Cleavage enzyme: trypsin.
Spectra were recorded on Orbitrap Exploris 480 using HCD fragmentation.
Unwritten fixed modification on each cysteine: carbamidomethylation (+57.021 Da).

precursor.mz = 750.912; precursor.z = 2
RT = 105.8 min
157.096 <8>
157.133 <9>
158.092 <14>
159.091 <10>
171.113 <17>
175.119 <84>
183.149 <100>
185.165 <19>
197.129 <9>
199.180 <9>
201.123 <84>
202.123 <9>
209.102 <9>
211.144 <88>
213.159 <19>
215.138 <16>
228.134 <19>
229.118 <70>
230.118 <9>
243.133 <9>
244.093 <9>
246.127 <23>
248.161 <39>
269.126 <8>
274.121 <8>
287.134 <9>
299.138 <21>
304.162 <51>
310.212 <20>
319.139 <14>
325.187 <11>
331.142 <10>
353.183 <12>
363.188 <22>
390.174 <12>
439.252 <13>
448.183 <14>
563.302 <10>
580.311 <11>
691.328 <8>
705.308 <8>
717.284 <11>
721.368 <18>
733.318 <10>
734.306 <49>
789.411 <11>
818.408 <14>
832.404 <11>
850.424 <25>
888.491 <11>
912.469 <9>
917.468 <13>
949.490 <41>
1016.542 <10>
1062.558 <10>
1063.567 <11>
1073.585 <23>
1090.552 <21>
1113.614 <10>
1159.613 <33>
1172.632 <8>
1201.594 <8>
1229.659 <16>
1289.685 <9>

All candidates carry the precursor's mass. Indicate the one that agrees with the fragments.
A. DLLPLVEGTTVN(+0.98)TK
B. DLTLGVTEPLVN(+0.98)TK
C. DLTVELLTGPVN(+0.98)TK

A, DLLPLVEGTTVN(+0.98)TK.

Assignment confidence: almost certain, 99%
Peak identities: 201.123 = a2; 229.118 = b2; 248.161 = y2; 310.212 = internal-PLV; 363.188 = y3; 439.252 = b4; 563.302 = y5; 580.311 = y11^2; 721.368 = y7; 832.404 = y8-H2O; 850.424 = y8; 949.490 = y9; 1062.558 = y10; 1063.567 = y10 M+1; 1159.613 = y11